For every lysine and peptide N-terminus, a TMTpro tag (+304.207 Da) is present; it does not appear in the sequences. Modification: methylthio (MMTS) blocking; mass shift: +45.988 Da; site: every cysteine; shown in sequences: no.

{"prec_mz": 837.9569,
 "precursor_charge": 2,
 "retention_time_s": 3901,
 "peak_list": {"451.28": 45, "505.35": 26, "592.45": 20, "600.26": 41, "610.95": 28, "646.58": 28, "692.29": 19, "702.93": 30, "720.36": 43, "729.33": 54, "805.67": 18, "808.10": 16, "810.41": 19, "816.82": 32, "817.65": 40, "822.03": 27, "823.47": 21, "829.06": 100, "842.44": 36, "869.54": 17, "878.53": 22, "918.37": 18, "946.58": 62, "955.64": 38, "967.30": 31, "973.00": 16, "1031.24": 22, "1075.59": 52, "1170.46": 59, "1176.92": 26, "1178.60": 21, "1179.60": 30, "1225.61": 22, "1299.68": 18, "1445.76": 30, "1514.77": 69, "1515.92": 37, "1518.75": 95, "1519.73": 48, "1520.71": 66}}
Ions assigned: 451.28 is y1 | 505.35 is b2 | 592.45 is b3 | 600.26 is y2 | 720.36 is b4 | 729.33 is y3 | 829.06 is precursor-H2O(2+) | 842.44 is y4 | 946.58 is b6 | 955.64 is y5 | 1075.59 is b7 | 1170.46 is y7 | 1299.68 is y8
Putative peptide: AESQLLECK 99%
Mods: only the fixed ones; Chemical formula: C59[13C]14H125N13[15N]4O22S2; Precursor mass error: +0.9 ppm; Explained intensity: 41%; Cleavages seen: 8 of 8; Measured neutral mass: 1673.899 Da

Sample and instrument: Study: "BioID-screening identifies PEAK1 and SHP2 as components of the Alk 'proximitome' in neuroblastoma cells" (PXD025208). Source organism: Homo sapiens. Experimental condition: strain: neuroblastoma cell line expressing inducible ALK-BirA*; material: cells; extract: streptavidin pull-down of biotinylated proteins. Proteolysis was carried out with trypsin. How were the spectra acquired? On Orbitrap Fusion Lumos, using CID. Fragment tolerance: 0.5 m/z.